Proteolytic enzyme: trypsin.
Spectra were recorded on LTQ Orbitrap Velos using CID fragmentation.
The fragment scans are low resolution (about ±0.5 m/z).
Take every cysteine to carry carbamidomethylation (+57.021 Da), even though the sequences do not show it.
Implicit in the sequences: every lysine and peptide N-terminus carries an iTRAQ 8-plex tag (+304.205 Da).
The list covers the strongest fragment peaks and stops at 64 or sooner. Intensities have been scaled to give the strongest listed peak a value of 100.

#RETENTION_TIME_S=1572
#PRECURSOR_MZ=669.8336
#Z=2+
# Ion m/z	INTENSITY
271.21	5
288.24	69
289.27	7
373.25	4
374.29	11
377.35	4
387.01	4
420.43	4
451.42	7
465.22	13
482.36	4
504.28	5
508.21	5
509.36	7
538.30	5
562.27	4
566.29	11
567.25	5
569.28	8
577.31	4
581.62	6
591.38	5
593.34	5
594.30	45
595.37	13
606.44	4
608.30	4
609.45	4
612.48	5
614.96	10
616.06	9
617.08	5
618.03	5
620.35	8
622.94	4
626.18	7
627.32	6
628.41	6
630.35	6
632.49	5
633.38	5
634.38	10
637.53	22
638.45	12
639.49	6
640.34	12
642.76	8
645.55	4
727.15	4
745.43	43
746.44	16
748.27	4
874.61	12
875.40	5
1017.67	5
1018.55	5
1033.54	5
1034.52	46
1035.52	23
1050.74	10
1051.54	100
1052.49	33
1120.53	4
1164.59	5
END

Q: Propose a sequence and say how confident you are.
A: CEPGSTDLR
Probability: 98%

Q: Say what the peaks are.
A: y2-NH3 = 271.21 | y2 = 288.24 | y7^2 = 373.25 | b1 = 465.22 | y4 = 504.28 | a2 = 566.29 | y5 = 591.38 | b2 = 594.30 | b2 isotope = 595.37 | y6-H2O = 630.35 | y7 = 745.43 | y7 isotope = 746.44 | b4 = 748.27 | y8 = 874.61 | b7-H2O = 1033.54 | b7 = 1051.54 | b7 isotope = 1052.49 | b8 = 1164.59

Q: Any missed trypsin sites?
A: None present.

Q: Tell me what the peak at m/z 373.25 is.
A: The identity of the m/z 373.25 peak is y7^2: the last 7 residues (PGSTDLR), charge 2+.

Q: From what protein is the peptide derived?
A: SH3-containing GRB2-like protein 3-interacting protein 1 (Sgip1, P0DJJ3, Rattus norvegicus), residues 695 to 703 (not unique: other genes encoding it, 1).

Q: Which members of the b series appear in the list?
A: b1, b2, b4, b7 and b8.